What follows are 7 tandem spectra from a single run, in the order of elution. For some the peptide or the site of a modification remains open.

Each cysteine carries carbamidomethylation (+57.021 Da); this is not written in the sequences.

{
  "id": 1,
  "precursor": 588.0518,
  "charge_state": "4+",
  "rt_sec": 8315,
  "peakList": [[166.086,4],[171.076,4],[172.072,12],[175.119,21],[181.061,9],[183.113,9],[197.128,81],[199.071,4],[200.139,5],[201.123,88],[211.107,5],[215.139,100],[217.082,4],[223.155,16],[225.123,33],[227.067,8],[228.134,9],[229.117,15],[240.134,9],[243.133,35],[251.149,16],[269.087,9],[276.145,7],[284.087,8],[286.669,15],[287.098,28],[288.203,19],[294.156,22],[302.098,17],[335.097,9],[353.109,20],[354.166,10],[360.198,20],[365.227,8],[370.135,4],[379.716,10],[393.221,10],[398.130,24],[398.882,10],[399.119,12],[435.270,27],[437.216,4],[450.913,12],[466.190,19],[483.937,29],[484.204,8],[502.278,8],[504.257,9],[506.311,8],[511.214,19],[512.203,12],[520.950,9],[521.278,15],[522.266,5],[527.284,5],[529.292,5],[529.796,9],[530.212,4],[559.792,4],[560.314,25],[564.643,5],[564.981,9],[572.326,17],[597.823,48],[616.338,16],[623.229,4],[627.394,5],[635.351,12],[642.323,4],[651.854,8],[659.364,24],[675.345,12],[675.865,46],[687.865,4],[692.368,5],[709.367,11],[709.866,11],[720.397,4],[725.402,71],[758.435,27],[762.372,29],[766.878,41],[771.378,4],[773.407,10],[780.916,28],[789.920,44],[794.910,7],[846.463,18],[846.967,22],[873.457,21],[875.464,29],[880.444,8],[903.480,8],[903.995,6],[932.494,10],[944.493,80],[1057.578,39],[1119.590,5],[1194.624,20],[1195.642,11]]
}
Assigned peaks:
175.12  y(1)
288.20  y(2)
435.27  y(3)
572.33  y(4)
286.67  y(4) 2+
659.36  y(5)
758.44  y(6)
379.72  y(6) 2+
873.46  y(7)
944.49  y(8)
1057.58  y(9)
529.29  y(9) 2+
1194.62  y(10)
597.82  y(10) 2+
398.88  y(10) 3+
675.87  y(12) 2+
450.91  y(12) 3+
725.40  y(13) 2+
483.94  y(13) 3+
789.92  y(14) 2+
846.46  y(15) 2+
564.64  y(15) 3+
903.48  y(16) 2+
243.13  b(2)
780.92  y(14)-H2O 2+
225.12  b(2)-H2O
354.17  b(3)-H2O
215.14  a(2)
172.07  internal-GN
200.14  internal-NL-CO
201.12  internal-EV-CO
211.11  internal-EV-H2O
223.16  internal-HI-CO
228.13  internal-NL
229.12  internal-EV
251.15  internal-HI
284.09  internal-EN(deam)G-H2O
287.10  internal-N(deam)GN
294.16  internal-GVH
302.10  internal-EN(deam)G
393.22  internal-VGVH
437.22  internal-HIAD
564.98  y(15) 3+ M+1
846.97  y(15) 2+ M+1
Candidates, best first:
- ELEN(deam)GNLEVGVHIADVSHFIR, 0.85
- ELENGN(deam)LEVGVHIADVSHFIR, 0.15
The site of the modification is ambiguous.

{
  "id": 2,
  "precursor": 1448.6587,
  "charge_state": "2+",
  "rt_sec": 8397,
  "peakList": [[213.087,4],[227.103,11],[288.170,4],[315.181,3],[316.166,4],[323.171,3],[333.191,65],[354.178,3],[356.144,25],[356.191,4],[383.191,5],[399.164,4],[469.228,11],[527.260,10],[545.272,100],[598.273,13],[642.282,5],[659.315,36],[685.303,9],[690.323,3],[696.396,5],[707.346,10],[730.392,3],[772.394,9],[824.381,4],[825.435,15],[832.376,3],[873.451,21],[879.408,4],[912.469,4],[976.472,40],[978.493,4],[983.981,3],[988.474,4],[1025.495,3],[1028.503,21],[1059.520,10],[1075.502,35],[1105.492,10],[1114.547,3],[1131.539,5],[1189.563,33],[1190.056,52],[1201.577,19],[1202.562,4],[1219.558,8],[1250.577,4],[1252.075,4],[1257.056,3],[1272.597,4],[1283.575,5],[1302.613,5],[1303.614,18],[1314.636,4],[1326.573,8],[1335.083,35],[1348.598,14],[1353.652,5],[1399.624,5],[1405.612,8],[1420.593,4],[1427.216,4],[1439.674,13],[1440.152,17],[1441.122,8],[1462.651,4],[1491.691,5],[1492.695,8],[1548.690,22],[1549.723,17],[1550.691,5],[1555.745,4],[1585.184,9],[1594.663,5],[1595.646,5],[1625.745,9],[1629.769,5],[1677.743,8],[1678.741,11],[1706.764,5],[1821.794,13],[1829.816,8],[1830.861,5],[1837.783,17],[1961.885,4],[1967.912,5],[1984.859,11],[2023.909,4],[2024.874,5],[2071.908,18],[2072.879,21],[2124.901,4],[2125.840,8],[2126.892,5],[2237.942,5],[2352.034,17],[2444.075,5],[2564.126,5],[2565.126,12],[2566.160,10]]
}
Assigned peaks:
333.19  y(2)
545.27  y(4)
659.32  y(5)
772.39  y(6)
873.45  y(7)
988.47  y(8)
1075.50  y(9)
1303.61  y(11)
1491.69  y(13)
1548.69  y(14)
1677.74  y(15)
1837.78  y(16)
1984.86  y(17)
2071.91  y(18)
1335.08  y(23) 2+
696.40  b(6)
825.44  b(7)
912.47  b(8)
1059.52  b(9)
1219.56  b(10)
1348.60  b(11)
1405.61  b(12)
1462.65  b(13)
1706.76  b(15)
1821.79  b(16)
2124.90  b(19)
2352.03  b(21)
2564.13  b(23)
315.18  y(2)-H2O
316.17  y(2)-NH3
527.26  y(4)-H2O
642.28  y(5)-NH3
1326.57  y(23)-NH3 2+
1201.58  b(10)-H2O
1202.56  b(10)-NH3
1439.67  precursor-H2O 2+
1440.15  precursor-NH3 2+
213.09  internal-PD
227.10  internal-PE
356.14  internal-PEE
399.16  internal-PDW
469.23  internal-PEEL
598.27  internal-PEELE
685.30  internal-PEELES
1492.70  y(13) M+1
1678.74  y(15) M+1
2565.13  b(23) M+1
Candidates, best first:
- VKPEELESFCEGGMLDSDTLNPDWK, 0.99

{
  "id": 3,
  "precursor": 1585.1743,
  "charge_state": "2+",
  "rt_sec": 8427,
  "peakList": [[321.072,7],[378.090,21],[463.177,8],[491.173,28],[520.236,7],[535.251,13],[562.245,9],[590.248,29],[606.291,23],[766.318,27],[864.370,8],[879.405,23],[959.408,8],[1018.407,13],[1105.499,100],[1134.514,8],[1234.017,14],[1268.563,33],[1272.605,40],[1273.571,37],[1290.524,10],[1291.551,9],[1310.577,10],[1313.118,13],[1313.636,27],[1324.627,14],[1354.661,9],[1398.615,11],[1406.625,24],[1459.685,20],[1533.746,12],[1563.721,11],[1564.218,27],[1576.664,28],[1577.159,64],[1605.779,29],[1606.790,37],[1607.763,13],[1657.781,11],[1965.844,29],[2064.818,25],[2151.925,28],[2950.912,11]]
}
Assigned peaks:
535.25  y(4)
606.29  y(5)
766.32  y(6)
879.41  y(7)
1105.50  y(9)
1268.56  y(10)
1965.84  y(16)
2151.93  y(17)
321.07  b(2)
378.09  b(3)
491.17  b(4)
590.25  b(5)
1018.41  b(10)
2064.82  b(18)
463.18  a(4)
562.25  a(5)
1576.66  precursor-NH3 2+
1577.16  precursor-NH3 2+ M+1
Candidates, best first:
- CCGLVNGAADWGNNFQHYPELCACLDK, 0.90

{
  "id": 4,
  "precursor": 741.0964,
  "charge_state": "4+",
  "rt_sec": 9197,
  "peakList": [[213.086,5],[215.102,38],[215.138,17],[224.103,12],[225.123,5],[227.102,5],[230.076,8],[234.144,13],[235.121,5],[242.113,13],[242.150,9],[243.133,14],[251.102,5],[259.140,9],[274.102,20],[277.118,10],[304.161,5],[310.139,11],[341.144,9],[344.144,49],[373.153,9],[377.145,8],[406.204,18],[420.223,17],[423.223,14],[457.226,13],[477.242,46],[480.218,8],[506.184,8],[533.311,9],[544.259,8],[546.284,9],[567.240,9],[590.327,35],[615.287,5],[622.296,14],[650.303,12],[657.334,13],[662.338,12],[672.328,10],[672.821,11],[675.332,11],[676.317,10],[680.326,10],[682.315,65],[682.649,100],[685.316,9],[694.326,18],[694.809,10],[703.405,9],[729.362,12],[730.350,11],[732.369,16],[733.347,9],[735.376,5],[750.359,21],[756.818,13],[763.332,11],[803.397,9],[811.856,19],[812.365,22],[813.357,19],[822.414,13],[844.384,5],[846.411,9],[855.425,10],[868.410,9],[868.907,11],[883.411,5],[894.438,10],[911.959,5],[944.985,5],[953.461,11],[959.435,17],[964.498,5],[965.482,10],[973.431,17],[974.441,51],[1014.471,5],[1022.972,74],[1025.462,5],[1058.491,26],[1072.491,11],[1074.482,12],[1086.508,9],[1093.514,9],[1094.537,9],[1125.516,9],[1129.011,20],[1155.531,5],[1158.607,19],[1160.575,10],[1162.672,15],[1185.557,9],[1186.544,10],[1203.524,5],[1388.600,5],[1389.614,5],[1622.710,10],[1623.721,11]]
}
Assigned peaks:
234.14  y(2)
420.22  y(3)
533.31  y(4)
662.34  y(5)
959.44  y(7)
480.22  y(7) 2+
1074.48  y(8)
1388.60  y(10)
694.81  y(10) 2+
763.33  y(11) 2+
1622.71  y(12)
811.86  y(12) 2+
868.41  y(13) 2+
974.44  y(15) 2+
1022.97  y(16) 2+
682.32  y(16) 3+
1058.49  y(17) 2+
215.10  b(2)
344.14  b(3)
457.23  b(4)
544.26  b(5)
846.41  b(7)
1014.47  y(16)-NH3 2+
1093.51  b(10)-H2O
1094.54  b(10)-NH3
310.14  internal-PPD
423.22  internal-PPDL
657.33  internal-PPDLPH
682.65  y(16) 3+ M+1
812.37  y(12) 2+ M+1
868.91  y(13) 2+ M+1
1389.61  y(10) M+1
1623.72  y(12) M+1
Candidates, best first:
- DVELSK(carb)MAPPDLPHWQDCHELWSK, 0.98
Probable co-eluting peptide: TLYDHVDEVTCLAFHPTEQILASGSR (4+), giving b(2) 215.14, y(4) 406.20, y(5) 477.24, y(6) 590.33, y(7) 703.41, b(7) 844.38, b(9) 1072.49, y(11) 1158.61

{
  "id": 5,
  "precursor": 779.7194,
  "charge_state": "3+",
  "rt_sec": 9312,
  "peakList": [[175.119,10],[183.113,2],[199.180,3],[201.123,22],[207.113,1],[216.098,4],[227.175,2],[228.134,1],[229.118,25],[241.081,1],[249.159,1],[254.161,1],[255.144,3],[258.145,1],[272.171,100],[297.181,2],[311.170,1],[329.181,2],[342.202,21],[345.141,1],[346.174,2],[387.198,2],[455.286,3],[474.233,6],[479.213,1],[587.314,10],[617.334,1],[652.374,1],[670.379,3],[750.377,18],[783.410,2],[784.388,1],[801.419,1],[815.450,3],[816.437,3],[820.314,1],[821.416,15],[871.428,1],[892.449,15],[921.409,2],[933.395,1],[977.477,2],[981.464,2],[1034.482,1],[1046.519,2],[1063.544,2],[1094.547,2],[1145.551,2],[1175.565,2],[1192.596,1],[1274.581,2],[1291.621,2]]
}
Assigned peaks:
175.12  y(1)
272.17  y(2)
387.20  y(3)
474.23  y(4)
587.31  y(5)
750.38  y(6)
821.42  y(7)
892.45  y(8)
1063.54  y(9)
1192.60  y(10)
229.12  b(2)
342.20  b(3)
455.29  b(4)
670.38  b(6)
801.42  b(7)
1145.55  b(10)
1274.58  b(11)
254.16  y(2)-H2O
255.14  y(2)-NH3
1046.52  y(9)-NH3
1175.57  y(10)-NH3
783.41  b(7)-H2O
784.39  b(7)-NH3
871.43  b(8)-NH3
201.12  a(2)
199.18  internal-LL-CO
216.10  internal-NT
227.18  internal-LL
228.13  internal-LN
311.17  internal-LNT-H2O
329.18  internal-LNT
345.14  internal-SQE
479.21  internal-YLSD
Candidates, best first:
- DLLLNTMSQEEK(carb)AAYLSDPR, 0.99

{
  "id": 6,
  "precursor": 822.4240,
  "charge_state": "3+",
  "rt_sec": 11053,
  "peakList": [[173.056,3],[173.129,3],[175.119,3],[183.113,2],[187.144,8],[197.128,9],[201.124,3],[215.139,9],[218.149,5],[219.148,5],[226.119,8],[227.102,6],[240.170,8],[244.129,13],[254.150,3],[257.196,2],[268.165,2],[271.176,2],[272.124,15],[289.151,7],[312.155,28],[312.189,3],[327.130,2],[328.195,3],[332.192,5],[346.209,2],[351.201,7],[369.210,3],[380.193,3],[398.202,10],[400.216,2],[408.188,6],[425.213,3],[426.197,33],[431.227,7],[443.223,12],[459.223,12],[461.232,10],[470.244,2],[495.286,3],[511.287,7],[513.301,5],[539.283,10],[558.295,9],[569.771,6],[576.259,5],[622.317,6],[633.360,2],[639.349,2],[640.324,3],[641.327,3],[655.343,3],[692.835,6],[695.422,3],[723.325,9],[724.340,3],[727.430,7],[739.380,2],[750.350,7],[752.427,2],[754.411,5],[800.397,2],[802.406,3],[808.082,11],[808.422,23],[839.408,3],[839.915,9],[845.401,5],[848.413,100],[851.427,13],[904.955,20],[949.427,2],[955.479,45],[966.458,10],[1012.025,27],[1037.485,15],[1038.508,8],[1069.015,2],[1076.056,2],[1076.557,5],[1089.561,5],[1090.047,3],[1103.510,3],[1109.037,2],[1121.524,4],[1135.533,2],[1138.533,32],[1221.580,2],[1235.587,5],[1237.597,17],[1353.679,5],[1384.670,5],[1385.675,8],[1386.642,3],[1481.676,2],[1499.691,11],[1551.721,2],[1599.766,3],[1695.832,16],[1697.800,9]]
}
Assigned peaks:
218.15  y(2)
332.19  y(3)
461.23  y(4)
576.26  y(5)
723.33  y(6)
851.43  y(7)
966.46  y(8)
1037.49  y(9)
1138.53  y(10)
569.77  y(10) 2+
1237.60  y(11)
1384.67  y(12)
692.84  y(12) 2+
1499.69  y(13)
750.35  y(13) 2+
1695.83  y(15)
848.41  y(15) 2+
904.96  y(16) 2+
955.48  y(17) 2+
1012.03  y(18) 2+
173.06  b(2)
272.12  b(3)
443.22  b(4)
201.12  y(2)-NH3
949.43  y(8)-NH3
1121.52  y(10)-NH3
1481.68  y(13)-H2O
839.41  y(15)-H2O 2+
425.21  b(4)-H2O
426.20  b(4)-NH3
539.28  b(5)-NH3
639.35  b(6)-H2O
640.32  b(6)-NH3
752.43  b(7)-H2O
244.13  a(3)
187.14  internal-IT-CO
197.13  internal-PV
215.14  internal-IT
271.18  internal-VK(carb)
312.16  internal-PVD
312.19  internal-TLP
328.20  internal-GVK(carb)
459.22  internal-PVDF
558.30  internal-PVDFV
1385.68  y(12) M+1
Candidates, best first:
- N(deam)GVK(carb)ITLPVDFVTADKFDENAK, 0.70
- (carb)-N(deam)GVKITLPVDFVTADKFDENAK, 0.30
The site of the modification is ambiguous.

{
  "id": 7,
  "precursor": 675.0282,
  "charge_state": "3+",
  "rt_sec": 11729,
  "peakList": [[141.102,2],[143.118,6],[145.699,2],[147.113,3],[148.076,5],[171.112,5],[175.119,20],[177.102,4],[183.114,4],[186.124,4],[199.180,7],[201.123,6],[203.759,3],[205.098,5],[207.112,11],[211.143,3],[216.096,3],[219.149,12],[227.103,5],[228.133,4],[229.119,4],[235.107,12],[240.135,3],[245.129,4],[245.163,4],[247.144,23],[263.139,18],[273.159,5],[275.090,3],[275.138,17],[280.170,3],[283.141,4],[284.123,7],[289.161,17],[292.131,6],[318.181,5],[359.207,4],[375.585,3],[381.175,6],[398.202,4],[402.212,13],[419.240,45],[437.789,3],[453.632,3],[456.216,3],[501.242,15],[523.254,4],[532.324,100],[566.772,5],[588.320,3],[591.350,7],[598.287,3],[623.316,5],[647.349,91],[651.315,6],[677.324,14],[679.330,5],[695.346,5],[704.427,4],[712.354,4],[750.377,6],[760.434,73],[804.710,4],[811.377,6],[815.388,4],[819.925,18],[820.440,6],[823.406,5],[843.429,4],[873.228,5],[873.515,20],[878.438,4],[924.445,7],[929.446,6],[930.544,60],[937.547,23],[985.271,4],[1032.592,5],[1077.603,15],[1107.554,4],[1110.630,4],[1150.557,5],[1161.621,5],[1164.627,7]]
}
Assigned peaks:
175.12  y(1)
419.24  y(3)
532.32  y(4)
647.35  y(5)
760.43  y(6)
873.52  y(7)
930.54  y(8)
1077.60  y(9)
1164.63  y(10)
712.35  b(6)
1150.56  b(10)
402.21  y(3)-NH3
284.12  b(5)-NH3 2+
695.35  b(6)-NH3
929.45  b(8)-NH3
566.77  b(10)-H2O 2+
623.32  b(11)-H2O 2+
143.12  internal-GL-CO
171.11  internal-GL
177.10  internal-FG-CO
186.12  internal-GK
201.12  internal-LD-CO
205.10  internal-FG
207.11  internal-FS-CO
211.14  internal-LP
227.10  internal-PE
229.12  internal-LD
235.11  internal-FS
245.13  internal-PF
292.13  internal-SFG
318.18  internal-FGL
Candidates, best first:
- (carb)-EGKPEKFSFGLLDLPFR, 0.95

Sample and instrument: Species sampled: Homo sapiens. The enzyme used for digestion was trypsin. For these spectra the fragmentation method was HCD.